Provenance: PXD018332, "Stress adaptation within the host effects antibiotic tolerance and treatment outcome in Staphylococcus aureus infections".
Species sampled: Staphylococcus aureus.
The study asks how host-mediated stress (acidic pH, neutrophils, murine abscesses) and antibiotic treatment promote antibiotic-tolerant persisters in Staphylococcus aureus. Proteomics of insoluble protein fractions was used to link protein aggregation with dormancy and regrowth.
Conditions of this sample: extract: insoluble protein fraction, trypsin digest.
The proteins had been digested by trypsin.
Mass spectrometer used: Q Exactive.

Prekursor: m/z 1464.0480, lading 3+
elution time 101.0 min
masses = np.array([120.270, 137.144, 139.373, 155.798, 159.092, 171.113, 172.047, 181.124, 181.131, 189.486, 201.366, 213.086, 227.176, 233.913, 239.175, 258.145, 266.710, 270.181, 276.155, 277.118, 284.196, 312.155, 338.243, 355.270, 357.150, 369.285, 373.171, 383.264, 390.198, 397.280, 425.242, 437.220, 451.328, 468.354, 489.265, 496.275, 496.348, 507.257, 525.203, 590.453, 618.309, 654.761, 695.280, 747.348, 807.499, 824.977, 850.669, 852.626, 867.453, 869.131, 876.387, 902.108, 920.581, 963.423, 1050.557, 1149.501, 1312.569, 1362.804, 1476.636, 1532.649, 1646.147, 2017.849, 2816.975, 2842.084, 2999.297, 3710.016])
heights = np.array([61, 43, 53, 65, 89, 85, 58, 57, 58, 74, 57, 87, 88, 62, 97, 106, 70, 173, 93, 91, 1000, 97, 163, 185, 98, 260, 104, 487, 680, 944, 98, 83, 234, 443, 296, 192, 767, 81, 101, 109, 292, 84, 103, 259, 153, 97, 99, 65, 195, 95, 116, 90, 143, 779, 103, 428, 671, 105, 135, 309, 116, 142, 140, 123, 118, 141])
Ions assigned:
y2+ +EK: 276.155
y3+ +N: 390.198
y4+ +V: 489.265
y5+ +E: 618.309
y6+ +E: 747.348
y7+ +E: 876.387
y8+ +S: 963.423
y9+ +W: 1149.501
y10+ +Y: 1312.569
y12+ +GY: 1532.649
b2+ +GI: 171.113
b3+ +L: 284.196
b4+ +L: 397.280
b5+ +V: 496.348
b8+ +PDV: 807.499
b9+ +L: 920.581
b15+: 1362.804
y2-H2O+: 258.145
y3-NH3+: 373.171
a4+: 369.285
a5+: 468.354
internal PD: 213.086
internal IL: 227.176
internal FE: 277.118
internal VPD: 312.155
internal QNN: 357.150
internal LVPD: 425.242
internal PDVLA: 496.275
imm. W: 159.092
Plausible peptides:
1. GILLVPDVLASAGGVTVSYFEWVQNNQGYYWSEEEVNEK [strong, 90%]
Modified residues: none; Formula: C201H293N47O64; Calculated monoisotopic mass: 4389.1117 Da; Share of listed intensity explained: 68%; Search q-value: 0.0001; Protein match: NAD-specific glutamate dehydrogenase (gluD, Q99VD0); Taxon: Staphylococcus aureus; Neutral mass: 4389.122 Da; Stretches of unproven order: G1-I2, P6-V8, A10-V15, T16-Q27, G28-Y29, E38-K39